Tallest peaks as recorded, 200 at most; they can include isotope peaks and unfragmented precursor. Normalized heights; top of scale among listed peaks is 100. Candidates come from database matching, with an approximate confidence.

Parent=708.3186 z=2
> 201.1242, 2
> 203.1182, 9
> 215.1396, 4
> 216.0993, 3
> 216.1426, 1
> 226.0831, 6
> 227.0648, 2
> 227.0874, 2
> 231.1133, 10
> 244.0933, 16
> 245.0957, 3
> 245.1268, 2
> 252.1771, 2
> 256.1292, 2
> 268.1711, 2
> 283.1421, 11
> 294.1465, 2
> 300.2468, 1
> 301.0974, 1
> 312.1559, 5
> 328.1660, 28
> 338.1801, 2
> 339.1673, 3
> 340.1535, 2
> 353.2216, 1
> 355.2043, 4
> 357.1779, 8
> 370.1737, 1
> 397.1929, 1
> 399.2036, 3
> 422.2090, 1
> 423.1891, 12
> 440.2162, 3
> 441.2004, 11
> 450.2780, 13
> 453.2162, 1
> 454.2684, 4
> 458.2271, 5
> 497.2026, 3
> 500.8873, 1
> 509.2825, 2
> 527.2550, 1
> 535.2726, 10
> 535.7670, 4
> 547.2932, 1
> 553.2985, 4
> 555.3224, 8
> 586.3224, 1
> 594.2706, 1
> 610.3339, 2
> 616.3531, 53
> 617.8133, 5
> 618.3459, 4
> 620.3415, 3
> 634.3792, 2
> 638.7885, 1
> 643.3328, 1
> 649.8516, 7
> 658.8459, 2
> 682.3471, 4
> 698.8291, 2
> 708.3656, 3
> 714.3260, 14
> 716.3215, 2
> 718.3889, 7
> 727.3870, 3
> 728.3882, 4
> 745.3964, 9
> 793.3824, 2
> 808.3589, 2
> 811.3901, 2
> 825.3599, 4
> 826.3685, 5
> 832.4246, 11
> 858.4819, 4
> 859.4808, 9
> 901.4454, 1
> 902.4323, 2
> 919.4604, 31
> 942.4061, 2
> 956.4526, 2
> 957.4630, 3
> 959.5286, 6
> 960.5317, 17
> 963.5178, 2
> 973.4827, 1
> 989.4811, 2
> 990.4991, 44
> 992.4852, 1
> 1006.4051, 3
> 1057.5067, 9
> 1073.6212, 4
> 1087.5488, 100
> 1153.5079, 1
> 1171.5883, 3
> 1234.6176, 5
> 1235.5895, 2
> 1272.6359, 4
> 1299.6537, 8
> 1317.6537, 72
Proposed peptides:
* T(ph)FPASNYTVSSR(+6) (prob. 99%)
Modified residues: phosphorylation on T1 and a heavy SILAC label on R12
Formula: C52[13C]6H89N16O23P
Theoretical neutral mass: 1414.6225 Da
Matched intensity: 40%
Bonds covered: 10 of 11
Protein match: Serine/threonine-protein kinase LATS1 (LATS1, O95835)
Protein positions: 17-28
Organism: Homo sapiens
Stretches of unproven order: S11-R12
Annotated peaks: y2 at 268.1711, y3 at 355.2043, y4 at 454.2684, y5 at 555.3224, y6 at 718.3889, y7 at 832.4246, y8 at 919.4604, y9 at 990.4991, y10 at 1087.5488, y11 at 1234.6176, y11(2+) at 617.8133, y3-17 at 338.1801, y8-18 at 901.4454, y8-17 at 902.4323, y10-18(2+) at 535.2726, y10-17(2+) at 535.7670, b2-98 at 231.1133, b3-98 at 328.1660, b4-98 at 399.2036, a2 at 301.0974, internal-PAS at 256.1292, internal-PASN at 370.1737

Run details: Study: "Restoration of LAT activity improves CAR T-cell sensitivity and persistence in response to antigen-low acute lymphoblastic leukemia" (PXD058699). Source organism: Homo sapiens. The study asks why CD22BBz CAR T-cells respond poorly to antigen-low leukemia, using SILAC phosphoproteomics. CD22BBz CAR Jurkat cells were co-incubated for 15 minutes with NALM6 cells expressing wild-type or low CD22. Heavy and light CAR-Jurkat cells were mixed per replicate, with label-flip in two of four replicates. The proteins underwent trypsin digestion. The spectra were recorded on Q Exactive HF-X. Fragments with a clear isotope pattern were recalculated as singly charged ions.